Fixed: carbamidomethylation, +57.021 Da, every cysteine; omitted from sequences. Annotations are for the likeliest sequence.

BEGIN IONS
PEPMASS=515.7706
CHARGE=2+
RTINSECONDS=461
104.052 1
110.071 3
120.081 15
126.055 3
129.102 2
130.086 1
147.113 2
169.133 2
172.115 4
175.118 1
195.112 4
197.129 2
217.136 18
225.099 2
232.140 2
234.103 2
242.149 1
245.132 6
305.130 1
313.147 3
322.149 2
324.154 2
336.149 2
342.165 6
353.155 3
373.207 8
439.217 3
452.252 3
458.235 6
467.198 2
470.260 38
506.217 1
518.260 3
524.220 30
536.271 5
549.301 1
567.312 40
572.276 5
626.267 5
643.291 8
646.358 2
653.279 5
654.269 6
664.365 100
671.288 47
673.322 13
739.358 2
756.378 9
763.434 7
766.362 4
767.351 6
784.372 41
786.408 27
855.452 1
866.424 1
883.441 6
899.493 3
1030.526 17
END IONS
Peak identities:
175.118: y1
232.140: y2
458.235: y4
572.276: y5
673.322: y6
786.408: y7
899.493: y8
245.132: b2
217.136: a2
104.052: imm. M
ID: MILTNPEGR (confident)
Modifications: none; Chemical formula: C43H75N13O14S; Calculated monoisotopic mass: 1029.5277 Da; Precursor mass error: -1.0 ppm; Share of listed intensity explained: 15%; Backbone bonds with an ion: 7 of 8; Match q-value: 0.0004; Precursor neutral mass: 1029.527 Da

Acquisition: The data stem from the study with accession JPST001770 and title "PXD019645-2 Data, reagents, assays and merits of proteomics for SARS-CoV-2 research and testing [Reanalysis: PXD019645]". Proteins were cut into peptides with trypsin. The spectra were recorded on Orbitrap Fusion Lumos.